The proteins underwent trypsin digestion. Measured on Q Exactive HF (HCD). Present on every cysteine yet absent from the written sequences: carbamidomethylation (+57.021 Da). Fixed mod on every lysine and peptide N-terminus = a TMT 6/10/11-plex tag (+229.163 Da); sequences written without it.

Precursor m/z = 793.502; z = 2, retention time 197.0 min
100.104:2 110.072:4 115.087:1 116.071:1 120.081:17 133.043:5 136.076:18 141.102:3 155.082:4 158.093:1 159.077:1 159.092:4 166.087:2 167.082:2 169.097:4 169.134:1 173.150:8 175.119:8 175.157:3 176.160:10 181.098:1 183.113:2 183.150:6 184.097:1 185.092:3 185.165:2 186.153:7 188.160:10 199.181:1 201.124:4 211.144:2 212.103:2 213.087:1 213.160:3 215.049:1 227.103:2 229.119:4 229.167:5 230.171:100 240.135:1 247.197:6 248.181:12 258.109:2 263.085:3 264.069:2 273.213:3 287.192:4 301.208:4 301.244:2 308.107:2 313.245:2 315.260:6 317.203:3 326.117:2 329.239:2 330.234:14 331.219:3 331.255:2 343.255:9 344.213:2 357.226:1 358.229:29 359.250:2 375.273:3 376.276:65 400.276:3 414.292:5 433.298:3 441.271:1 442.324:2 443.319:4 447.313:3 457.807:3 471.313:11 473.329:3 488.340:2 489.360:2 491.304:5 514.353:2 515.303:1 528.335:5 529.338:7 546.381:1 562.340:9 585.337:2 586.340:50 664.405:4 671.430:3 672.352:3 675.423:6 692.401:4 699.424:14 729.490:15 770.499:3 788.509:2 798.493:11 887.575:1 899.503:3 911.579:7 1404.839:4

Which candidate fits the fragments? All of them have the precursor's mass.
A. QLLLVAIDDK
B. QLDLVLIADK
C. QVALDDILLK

Best fit: B

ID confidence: very strong, 99%
Fragment annotation: cleaved tag 230.171, a(1) 330.234, b(1) 358.229, y(1)-NH3 359.250, y(1) 376.276, internal LDLV 441.271, a(2) 443.319, b(2) 471.313, y(2) 491.304, y(3) 562.340, b(3) 586.340, a(4) 671.430, y(4) 675.423, b(4) 699.424, y(5)-H2O 770.499, y(5) 788.509, b(5) 798.493, y(6) 887.575, b(6) 911.579